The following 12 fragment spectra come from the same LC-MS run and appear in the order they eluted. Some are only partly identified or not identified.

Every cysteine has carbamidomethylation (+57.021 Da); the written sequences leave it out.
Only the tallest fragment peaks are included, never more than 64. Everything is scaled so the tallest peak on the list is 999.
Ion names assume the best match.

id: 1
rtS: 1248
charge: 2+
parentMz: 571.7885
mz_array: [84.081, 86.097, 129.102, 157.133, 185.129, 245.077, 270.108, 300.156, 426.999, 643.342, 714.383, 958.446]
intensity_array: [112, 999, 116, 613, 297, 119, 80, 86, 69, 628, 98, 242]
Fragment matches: y6+ (643.342), y7+ (714.383), y9+ (958.446), b2+ (185.129), b3+ (300.156), y1-H2O+ (129.102), a2+ (157.133), internal DE (245.077), internal PGD (270.108), imm(K-NH3) (84.081), imm(L/I) (86.097)
Candidate: LADEAPGDLNK 90%

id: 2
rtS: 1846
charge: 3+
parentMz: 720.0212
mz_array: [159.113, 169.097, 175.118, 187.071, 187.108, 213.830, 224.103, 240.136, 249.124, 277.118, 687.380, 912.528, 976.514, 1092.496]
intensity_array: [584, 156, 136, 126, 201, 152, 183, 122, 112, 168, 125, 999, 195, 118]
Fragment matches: y1+ (175.118), y6+ (687.380), y8+ (912.528), b2+ (187.071), internal PA (169.097), internal PAA (240.136)
Candidate: EGTPAATM[+15.9949]EDQVPKDVVQAR 60%

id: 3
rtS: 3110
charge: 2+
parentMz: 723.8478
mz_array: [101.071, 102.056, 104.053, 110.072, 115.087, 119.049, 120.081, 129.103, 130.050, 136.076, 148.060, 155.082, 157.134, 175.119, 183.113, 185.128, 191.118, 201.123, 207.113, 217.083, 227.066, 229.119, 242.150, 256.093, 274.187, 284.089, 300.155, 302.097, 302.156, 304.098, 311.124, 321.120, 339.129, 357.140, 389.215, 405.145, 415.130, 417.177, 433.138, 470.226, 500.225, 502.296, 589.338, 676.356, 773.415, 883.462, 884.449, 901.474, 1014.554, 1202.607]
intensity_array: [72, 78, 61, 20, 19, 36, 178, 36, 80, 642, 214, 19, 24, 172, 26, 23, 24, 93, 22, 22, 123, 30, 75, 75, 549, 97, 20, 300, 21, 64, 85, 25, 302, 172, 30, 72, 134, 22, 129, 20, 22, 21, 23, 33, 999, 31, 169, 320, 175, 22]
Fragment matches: y1+ (175.119), y2+ (274.187), y3+ (389.215), y4+ (502.296), y5+ (589.338), y6+ (676.356), y7+ (773.415), y8+ (901.474), y9+ (1014.554), y11+ (1202.607), b3+ (302.097), b4+ (433.138), y8-H2O+ (883.462), y8-NH3+ (884.449), b2-H2O+ (227.066), b3-H2O+ (284.089), b4-H2O+ (415.130), a1+ (102.056), a2+ (217.083), a4+ (405.145), internal SI-H2O (183.113), internal SI (201.123), internal ID (229.119), internal IQ (242.150), internal DGM (304.098), internal DGMI (417.177), imm(Q) (101.071), imm(M) (104.053)
Candidate: EDGMIQPSSIDVR 99%

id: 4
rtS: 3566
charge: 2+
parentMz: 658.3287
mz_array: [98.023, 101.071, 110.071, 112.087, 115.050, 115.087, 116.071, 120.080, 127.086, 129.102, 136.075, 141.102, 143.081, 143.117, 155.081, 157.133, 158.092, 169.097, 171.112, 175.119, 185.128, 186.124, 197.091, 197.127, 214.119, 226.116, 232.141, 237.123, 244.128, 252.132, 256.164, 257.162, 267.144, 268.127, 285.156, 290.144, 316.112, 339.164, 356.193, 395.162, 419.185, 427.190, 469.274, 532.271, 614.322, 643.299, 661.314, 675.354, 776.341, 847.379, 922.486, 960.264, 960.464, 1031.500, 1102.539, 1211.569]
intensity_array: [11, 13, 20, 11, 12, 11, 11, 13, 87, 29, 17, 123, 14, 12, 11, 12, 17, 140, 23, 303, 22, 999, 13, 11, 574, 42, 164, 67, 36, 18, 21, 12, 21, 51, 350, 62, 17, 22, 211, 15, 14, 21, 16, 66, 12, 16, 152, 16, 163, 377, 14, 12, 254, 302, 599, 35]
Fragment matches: y1+ (175.119), y2+ (290.144), y3+ (419.185), y4+ (532.271), y5+ (661.314), y6+ (776.341), y7+ (847.379), y8+ (960.464), y9+ (1031.500), y10+ (1102.539), b2+ (214.119), b3+ (285.156), b4+ (356.193), b5+ (469.274), y1-NH3+ (158.092), y5-H2O+ (643.299), b2-NH3+ (197.091), b3-H2O+ (267.144), b3-NH3+ (268.127), b4-NH3+ (339.164), a2+ (186.124), a3+ (257.162), internal AA-CO (115.087), internal AA (143.081), internal VA-CO (143.117), internal AI-CO (157.133), internal VA (171.112), internal AI (185.128), internal AAI (256.164), internal ADE (316.112), imm(R-NH3) (112.087)
Candidate: NVAAIADEIEDR 99%

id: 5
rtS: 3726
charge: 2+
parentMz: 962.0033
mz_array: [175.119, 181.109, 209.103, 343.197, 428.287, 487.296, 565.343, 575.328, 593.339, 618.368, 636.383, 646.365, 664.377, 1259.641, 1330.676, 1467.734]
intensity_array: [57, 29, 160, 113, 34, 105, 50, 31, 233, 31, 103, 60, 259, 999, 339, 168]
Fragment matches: y1+ (175.119), y5+ (487.296), y13+ (1259.641), y14+ (1330.676), y15+ (1467.734), b4+ (343.197), b6+ (593.339), b7+ (664.377), b6-H2O+ (575.328), b7-H2O+ (646.365), a6+ (565.343), a7+ (636.383), internal HA-CO (181.109), internal HA (209.103)
Candidate: ATLGIHAPMATAVSDVAAAR 90%

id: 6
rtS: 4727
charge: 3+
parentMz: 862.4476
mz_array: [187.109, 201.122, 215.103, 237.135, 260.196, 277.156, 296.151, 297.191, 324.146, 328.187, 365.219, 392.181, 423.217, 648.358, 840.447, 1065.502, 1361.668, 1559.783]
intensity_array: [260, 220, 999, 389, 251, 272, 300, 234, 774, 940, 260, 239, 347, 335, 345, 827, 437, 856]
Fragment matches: y3+ (365.219), y9+ (1065.502), y12+ (1361.668), y14+ (1559.783), b2+ (215.103), b3+ (328.187), y2-NH3+ (201.122), a2+ (187.109), internal VH (237.135), internal LY (277.156), internal HW-CO (296.151), internal PAK (297.191), internal HW (324.146), internal DLY (392.181), internal VHW (423.217)
Candidate: VDLYLVHWPTPAKDDYVHAFAK 90%

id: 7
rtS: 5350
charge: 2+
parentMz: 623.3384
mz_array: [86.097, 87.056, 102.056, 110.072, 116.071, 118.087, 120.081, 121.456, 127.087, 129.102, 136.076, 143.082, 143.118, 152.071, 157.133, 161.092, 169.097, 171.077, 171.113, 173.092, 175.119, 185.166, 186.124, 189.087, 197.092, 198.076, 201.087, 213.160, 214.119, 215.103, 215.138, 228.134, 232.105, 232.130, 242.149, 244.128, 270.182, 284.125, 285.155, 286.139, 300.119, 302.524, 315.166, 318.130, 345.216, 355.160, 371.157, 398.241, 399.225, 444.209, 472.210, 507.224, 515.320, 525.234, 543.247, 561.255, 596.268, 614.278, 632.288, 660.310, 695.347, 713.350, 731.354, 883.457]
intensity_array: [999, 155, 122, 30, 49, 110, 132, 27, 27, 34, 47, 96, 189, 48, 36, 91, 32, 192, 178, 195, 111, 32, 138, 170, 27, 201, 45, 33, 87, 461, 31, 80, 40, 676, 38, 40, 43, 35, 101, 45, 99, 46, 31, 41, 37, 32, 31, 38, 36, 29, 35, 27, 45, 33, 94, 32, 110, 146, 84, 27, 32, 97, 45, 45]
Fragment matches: y1+ (118.087), y2+ (232.130), y3+ (345.216), y5+ (515.320), b2+ (189.087), b3+ (318.130), b6+ (561.255), b7+ (632.288), b8+ (731.354), y2-H2O+ (214.119), y2-NH3+ (215.103), b2-H2O+ (171.077), b3-H2O+ (300.119), b4-H2O+ (371.157), b5-H2O+ (472.210), b6-H2O+ (543.247), b7-H2O+ (614.278), b8-H2O+ (713.350), b10-H2O+ (883.457), a2+ (161.092), internal AA (143.082), internal AV-CO (143.118), internal AV (171.113), internal AT (173.092), internal VL-CO (185.166), internal EA (201.087), internal VL (213.160), internal IN (228.134), internal AAV (242.149), internal ATA (244.128), internal VLG (270.182), internal GIN (285.155), internal ATAA (315.166), internal LGIN (398.241), imm(L/I) (86.097), imm(N) (87.056), imm(E) (102.056)
Candidate: STEATAAVLGINV 99%

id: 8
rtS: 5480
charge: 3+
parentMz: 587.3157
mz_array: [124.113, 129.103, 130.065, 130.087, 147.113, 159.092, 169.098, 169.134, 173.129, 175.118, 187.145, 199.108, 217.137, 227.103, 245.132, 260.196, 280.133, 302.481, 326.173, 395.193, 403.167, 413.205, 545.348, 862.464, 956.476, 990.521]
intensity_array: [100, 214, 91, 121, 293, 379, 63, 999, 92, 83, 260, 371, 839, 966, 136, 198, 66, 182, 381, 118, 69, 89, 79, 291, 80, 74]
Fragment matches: y1+ (147.113), y2+ (260.196), y4+ (545.348), y7+ (862.464), y8+ (990.521), b2+ (245.132), y1-H2O+ (129.103), y1-NH3+ (130.087), a2+ (217.137), internal PEV (326.173), internal PEVS (413.205), imm(W) (159.092)
Candidate: IMPEVSLQTSEWVLK 90%

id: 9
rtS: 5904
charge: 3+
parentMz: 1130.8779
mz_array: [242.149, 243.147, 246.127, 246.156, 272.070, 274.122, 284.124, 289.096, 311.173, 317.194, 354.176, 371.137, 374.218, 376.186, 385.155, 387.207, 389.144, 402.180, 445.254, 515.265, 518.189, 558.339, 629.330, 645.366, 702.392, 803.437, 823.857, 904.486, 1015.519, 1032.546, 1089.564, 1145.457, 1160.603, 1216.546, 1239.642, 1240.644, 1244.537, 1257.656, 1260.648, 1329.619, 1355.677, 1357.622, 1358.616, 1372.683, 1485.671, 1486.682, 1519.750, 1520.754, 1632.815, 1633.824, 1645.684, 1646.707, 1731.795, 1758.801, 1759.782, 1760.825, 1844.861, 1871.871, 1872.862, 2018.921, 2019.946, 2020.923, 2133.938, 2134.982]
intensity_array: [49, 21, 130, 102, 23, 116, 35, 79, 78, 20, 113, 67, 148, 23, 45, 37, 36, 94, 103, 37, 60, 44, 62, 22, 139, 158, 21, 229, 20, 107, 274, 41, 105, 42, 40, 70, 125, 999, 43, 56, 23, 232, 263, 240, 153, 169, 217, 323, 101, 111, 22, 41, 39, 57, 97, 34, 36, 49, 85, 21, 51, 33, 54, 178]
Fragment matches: y2+ (246.156), y3+ (317.194), y4+ (374.218), y5+ (445.254), y6+ (558.339), y7+ (645.366), y8+ (702.392), y9+ (803.437), y10+ (904.486), y11+ (1032.546), y12+ (1089.564), y13+ (1160.603), y14+ (1257.656), y14++ (629.330), y15+ (1372.683), y16+ (1519.750), y17+ (1632.815), b3+ (389.144), b4+ (518.189), b9+ (1145.457), b10+ (1244.537), b11+ (1357.622), b12+ (1485.671), b13+ (1645.684), b14+ (1758.801), b15+ (1871.871), b16+ (2018.921), b17+ (2133.938), y11-NH3+ (1015.519), y14-H2O+ (1239.642), y14-NH3+ (1240.644), y15-NH3+ (1355.677), b3-H2O+ (371.137), a11+ (1329.619), internal IQ (242.149), internal CI-CO (246.127), internal CI (274.122), internal DPA (284.124), internal QC (289.096), internal PAGQ (354.176), internal IFD (376.186), internal CII (387.207), internal IQC (402.180), internal IQCI (515.265), b11+ M+1 (1358.616), b12+ M+1 (1486.682), y16+ M+1 (1520.754), y17+ M+1 (1633.824), b15+ M+1 (1872.862)
Candidate: DSWEQNNDRVIQCIIFDPAGQTTGSLAGAAR 99%

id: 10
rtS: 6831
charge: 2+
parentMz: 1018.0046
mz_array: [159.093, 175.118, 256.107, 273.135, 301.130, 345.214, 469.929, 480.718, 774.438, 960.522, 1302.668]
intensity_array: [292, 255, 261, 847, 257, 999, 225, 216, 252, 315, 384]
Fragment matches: y3+ (345.214), y7+ (774.438), y8+ (960.522), y11+ (1302.668), b2+ (301.130), a2+ (273.135), imm(W) (159.093)
Candidate: NWDGFIDNIWTQSLPTK 90%

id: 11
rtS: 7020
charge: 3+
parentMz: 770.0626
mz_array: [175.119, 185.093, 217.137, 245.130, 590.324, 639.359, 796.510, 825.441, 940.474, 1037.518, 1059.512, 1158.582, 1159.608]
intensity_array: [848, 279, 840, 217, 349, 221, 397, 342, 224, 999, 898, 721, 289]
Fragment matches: y1+ (175.119), y5+ (639.359), y6+ (825.441), y7+ (940.474), y8+ (1037.518), b2+ (245.130), b9+ (1059.512), b10+ (1158.582), a2+ (217.137)
Candidate: MLLSERVDDVLPDWAFFVR 90%

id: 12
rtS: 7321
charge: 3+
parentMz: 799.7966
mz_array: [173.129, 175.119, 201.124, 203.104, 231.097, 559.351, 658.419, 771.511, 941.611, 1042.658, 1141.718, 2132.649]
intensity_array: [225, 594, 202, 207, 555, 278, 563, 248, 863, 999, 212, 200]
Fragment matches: y1+ (175.119), y5+ (559.351), y6+ (658.419), y7+ (771.511), y9+ (941.611), y10+ (1042.658), y11+ (1141.718), b2+ (231.097), a2+ (203.104), internal TV-CO (173.129), internal TV (201.124)
Candidate: TEVDKAVVGQAGTVTGLLVSLLAR 90%

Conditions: Sample source (organism): Microbacterium sp. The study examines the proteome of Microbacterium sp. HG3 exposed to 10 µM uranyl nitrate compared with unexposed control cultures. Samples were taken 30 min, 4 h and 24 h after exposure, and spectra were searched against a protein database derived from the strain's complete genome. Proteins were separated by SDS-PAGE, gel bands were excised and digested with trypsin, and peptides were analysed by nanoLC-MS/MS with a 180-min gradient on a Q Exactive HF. The sample: strain: HG3. The proteins underwent trypsin digestion. Spectra were acquired on Q Exactive HF.